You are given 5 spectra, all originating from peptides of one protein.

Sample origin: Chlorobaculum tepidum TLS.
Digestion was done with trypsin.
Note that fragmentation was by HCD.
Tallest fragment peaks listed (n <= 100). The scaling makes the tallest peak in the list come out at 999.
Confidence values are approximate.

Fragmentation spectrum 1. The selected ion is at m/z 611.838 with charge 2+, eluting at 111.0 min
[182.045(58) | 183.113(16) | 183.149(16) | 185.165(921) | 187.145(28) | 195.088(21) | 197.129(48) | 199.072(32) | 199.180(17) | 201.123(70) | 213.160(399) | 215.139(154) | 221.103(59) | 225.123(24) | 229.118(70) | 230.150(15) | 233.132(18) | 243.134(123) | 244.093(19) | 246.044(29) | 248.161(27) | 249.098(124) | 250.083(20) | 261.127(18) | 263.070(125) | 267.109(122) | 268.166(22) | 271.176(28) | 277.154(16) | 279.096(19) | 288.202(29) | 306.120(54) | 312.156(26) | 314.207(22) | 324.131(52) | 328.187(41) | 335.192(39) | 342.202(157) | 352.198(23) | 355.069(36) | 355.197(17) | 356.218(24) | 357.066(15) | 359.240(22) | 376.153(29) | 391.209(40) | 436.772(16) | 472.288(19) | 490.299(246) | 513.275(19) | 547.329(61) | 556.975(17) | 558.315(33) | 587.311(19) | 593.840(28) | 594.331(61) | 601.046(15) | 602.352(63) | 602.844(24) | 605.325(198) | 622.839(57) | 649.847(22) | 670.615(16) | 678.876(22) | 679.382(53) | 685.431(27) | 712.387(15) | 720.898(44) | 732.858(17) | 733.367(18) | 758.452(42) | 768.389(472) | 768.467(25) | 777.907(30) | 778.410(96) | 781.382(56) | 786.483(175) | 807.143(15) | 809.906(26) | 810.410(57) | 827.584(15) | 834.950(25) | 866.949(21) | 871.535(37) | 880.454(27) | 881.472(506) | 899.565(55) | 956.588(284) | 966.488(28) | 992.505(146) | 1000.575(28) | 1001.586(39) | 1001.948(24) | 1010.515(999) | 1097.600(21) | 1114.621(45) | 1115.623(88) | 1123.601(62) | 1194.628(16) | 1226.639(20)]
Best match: VIELYDTTLR
Reliability: high
Marked peaks: a2 (185.165), int TL-CO (187.145), int TL-H2O (197.129), b2 (213.160), int TL (215.139), int IE-H2O (225.123), int IE (243.134), y2-NH3 (271.176), int LY (277.154), int YD (279.096), y2 (288.202), a3 (314.207), b3 (342.202), int IEL (356.218), y4-H2O (472.288), y4 (490.299), y5-H2O (587.311), y5 (605.325), y6 (768.389), y7 (881.472), y8-H2O (992.505), y8 (1010.515), y9 (1123.601)
Further peaks fit a co-eluting peptide: VLDM(ox)LENEIRPGISTK (3+, m/z 610.99): y2 (248.161), b3 (328.187), y3 (335.192), y6 (602.352), y7 (758.452), y8 (871.535), y9 (1000.575), y10 (1114.621)

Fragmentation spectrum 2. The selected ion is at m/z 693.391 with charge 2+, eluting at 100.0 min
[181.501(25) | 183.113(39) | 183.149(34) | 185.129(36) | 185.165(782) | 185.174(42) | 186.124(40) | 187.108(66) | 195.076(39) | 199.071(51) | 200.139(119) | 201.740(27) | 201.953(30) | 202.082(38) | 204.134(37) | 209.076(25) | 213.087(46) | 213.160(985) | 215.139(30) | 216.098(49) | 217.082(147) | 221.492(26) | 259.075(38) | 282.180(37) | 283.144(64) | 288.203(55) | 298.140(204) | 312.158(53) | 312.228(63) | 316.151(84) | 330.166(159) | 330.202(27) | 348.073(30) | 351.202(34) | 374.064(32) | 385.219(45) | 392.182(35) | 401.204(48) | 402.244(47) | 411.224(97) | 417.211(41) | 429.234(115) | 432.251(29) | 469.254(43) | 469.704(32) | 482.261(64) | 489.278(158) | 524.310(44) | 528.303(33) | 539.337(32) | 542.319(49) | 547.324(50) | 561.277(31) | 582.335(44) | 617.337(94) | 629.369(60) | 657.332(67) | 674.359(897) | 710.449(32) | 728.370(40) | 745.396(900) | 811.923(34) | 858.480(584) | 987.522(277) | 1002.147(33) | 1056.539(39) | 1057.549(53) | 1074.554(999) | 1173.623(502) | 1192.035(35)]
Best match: VLVSELAGQSNIR
Reliability: high
Marked peaks: int LA (185.129), a2 (185.165), int VS (187.108), int SE-H2O (199.071), int SN (202.082), b2 (213.160), int QS (216.098), int SE (217.082), y2 (288.203), int VSE-H2O (298.140), int SEL-H2O (312.158), b3 (312.228), int VSE (316.151), int SEL (330.166), y3-NH3 (385.219), int SELA (401.204), y3 (402.244), int LVSE (429.234), y4 (489.278), b5 (528.303), y5 (617.337), y6-NH3 (657.332), y6 (674.359), y7-NH3 (728.370), y7 (745.396), y8 (858.480), y9 (987.522), y10-H2O (1056.539), y10 (1074.554), y11 (1173.623)

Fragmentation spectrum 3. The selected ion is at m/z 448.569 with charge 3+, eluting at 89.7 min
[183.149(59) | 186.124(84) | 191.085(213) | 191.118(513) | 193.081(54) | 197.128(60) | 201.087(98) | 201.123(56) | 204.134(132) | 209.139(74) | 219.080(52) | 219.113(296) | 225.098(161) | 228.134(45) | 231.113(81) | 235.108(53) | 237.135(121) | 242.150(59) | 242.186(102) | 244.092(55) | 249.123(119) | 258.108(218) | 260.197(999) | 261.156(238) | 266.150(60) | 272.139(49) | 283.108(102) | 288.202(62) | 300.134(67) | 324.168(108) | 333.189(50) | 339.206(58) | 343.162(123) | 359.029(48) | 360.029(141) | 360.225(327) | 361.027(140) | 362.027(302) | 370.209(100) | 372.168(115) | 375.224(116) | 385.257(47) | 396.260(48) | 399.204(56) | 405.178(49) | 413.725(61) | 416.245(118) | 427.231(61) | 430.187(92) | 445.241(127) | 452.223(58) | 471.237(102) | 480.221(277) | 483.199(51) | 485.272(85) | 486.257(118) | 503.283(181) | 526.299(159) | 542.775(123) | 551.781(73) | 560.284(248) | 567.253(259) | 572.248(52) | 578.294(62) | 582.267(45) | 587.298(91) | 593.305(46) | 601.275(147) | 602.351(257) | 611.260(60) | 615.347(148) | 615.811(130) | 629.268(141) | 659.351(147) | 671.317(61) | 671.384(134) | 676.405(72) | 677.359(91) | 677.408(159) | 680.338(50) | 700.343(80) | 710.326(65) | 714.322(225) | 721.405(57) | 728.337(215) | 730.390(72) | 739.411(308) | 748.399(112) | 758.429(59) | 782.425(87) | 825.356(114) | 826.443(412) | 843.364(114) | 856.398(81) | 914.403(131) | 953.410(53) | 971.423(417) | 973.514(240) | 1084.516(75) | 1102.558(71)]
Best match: LGAEFSHVQDLK
Reliability: high
Marked peaks: b3 (242.150), y2-H2O (242.186), int GAE (258.108), y2 (260.197), int SHV (324.168), int VQD (343.162), y6^2 (370.209), int FSH (372.168), y3 (375.224), int GAEF (405.178), y7^2 (413.725), int SHVQ (452.223), int FSHV (471.237), int HVQD (480.221), y4-H2O (485.272), y4-NH3 (486.257), y4 (503.283), y9-H2O^2 (542.775), y9^2 (551.781), y10-H2O^2 (578.294), y10^2 (587.298), y5 (602.351), y11^2 (615.811), y6-H2O (721.405), y6 (739.411), y7 (826.443), y8 (973.514), b10 (1084.516), y9 (1102.558)

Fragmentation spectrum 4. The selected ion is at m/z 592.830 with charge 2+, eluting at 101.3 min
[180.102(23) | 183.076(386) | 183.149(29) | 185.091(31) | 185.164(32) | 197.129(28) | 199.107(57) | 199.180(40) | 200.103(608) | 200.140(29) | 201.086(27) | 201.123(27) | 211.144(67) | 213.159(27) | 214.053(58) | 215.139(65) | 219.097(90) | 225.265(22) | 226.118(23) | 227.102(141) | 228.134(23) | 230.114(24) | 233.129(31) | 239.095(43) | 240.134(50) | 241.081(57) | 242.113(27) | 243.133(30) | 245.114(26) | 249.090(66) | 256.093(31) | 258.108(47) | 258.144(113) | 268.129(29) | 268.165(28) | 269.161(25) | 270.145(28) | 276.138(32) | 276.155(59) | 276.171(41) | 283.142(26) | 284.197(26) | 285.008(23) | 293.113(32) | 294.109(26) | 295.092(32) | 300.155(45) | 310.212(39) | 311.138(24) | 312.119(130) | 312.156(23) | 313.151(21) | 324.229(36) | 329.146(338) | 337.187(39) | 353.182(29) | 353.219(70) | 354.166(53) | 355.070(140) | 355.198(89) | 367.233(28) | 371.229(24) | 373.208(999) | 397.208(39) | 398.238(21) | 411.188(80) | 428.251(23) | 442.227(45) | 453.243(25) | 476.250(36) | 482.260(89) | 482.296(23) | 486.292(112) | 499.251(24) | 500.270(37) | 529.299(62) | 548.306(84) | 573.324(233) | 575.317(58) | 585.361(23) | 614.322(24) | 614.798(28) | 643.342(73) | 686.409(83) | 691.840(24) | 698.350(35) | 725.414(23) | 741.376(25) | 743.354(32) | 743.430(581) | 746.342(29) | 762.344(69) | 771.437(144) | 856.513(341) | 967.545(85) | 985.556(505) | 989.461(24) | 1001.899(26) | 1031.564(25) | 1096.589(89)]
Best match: AQELGISLPEK
Reliability: high
Marked peaks: b2-NH3 (183.076), int LP-CO (183.149), int PE-CO (199.107), b2 (200.103), int IS (201.123), int LP (211.144), int EL-CO (215.139), int PE (227.102), int QE-CO (230.114), int EL (243.133), int QE (258.108), y2-H2O (258.144), y2 (276.155), int LGI (284.197), int ELG (300.155), b3-H2O (311.138), b3-NH3 (312.119), b3 (329.146), y3-H2O (355.198), int LGIS (371.229), y3 (373.208), b4 (442.227), y4 (486.292), b5 (499.251), y10-H2O^2 (548.306), y5 (573.324), y6 (686.409), y7-H2O (725.414), y7 (743.430), y8 (856.513), y9-H2O (967.545), y9 (985.556), y10-NH3 (1096.589)

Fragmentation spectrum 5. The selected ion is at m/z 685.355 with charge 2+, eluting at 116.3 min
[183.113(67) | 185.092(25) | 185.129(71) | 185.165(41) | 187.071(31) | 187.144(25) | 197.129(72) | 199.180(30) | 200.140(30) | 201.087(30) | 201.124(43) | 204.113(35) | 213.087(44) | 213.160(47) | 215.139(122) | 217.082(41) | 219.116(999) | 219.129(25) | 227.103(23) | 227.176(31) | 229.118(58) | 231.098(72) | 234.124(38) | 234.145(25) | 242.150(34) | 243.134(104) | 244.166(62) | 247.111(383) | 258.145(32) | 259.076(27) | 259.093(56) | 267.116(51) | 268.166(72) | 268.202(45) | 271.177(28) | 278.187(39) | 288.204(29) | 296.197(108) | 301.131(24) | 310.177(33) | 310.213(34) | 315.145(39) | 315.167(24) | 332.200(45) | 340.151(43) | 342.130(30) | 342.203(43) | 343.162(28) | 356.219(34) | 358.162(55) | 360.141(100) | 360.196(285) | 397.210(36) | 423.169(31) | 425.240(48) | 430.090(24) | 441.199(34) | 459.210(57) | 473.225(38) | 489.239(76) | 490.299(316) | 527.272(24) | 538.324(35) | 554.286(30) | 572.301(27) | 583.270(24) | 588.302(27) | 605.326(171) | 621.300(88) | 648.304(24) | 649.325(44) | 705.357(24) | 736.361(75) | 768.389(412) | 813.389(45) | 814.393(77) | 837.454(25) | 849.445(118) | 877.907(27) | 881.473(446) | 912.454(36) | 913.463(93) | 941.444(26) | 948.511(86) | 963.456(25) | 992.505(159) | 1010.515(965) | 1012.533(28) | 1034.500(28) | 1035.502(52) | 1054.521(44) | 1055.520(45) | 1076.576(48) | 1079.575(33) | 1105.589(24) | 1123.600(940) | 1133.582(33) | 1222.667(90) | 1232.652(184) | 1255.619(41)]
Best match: M(ox)VIELYDTTLR
Reliability: high
Marked peaks: b2-CH4SO (183.113), int VI-CO (185.165), int TL-CO (187.144), int TL-H2O (197.129), int VI (213.160), int TL (215.139), int DT (217.082), a2 (219.116), int IE (243.134), b2 (247.111), y2-NH3 (271.177), y2 (288.204), b3-CH4SO (296.197), a3 (332.200), int VIE (342.203), int IEL (356.219), b3 (360.196), b4-CH4SO (425.240), b4 (489.239), y4 (490.299), b5-CH4SO (538.324), y5-NH3 (588.302), y5 (605.326), y6 (768.389), y7 (881.473), b8-H2O (963.456), y8-H2O (992.505), y8 (1010.515), y9-H2O (1105.589), y9 (1123.600), y10 (1222.667)
Further peaks fit a co-eluting peptide: WQIMINGESYK (2+, m/z 684.84): y2 (310.177), b2 (315.145), y3 (397.210), y5 (583.270), y8 (941.444), y9 (1054.521)

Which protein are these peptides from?
Citramalate synthase (leuA-1, Q8KES0).

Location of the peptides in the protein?
MVIELYDTTLR (1-11), VIELYDTTLR (2-11), LGAEFSHVQDLK (254-265), VLVSELAGQSNIR (326-338), AQELGISLPEK (341-351).

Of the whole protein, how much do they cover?
47 of 534 residues; coverage 9%.